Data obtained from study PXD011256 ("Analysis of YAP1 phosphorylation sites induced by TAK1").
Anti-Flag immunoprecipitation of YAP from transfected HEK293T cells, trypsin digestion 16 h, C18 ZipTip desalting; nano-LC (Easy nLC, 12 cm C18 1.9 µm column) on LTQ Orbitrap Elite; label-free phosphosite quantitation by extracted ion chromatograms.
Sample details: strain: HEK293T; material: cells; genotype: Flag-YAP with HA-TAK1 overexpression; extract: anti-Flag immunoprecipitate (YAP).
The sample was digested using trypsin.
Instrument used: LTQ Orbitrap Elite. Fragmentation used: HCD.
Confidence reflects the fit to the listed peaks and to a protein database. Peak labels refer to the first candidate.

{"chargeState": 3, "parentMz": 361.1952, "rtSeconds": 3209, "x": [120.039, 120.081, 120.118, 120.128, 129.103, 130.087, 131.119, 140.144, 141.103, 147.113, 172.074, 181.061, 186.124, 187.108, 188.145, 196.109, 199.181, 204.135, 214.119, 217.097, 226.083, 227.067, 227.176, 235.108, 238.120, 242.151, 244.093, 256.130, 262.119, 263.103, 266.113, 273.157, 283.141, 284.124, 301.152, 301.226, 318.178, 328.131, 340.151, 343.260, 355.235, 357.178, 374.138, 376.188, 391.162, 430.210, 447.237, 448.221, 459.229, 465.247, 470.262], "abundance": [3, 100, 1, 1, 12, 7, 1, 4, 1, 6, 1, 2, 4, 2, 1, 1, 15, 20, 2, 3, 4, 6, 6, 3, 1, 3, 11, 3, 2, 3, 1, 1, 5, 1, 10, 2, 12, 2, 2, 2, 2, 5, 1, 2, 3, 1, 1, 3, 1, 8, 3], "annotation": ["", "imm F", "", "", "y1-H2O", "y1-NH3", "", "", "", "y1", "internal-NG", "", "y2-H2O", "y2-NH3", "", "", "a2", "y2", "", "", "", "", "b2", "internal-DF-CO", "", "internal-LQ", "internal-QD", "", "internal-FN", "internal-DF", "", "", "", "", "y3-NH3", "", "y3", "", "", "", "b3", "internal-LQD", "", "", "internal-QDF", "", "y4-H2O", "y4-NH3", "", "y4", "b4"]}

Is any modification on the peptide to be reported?
No, none.

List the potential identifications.
LLQDFFNGK (99%)

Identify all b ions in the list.
b2, b3 and b4.

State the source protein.
Heat shock-related 70 kDa protein 2 (HSPA2, P54652), residues 352 to 360; number of other genes with the same peptide: 2.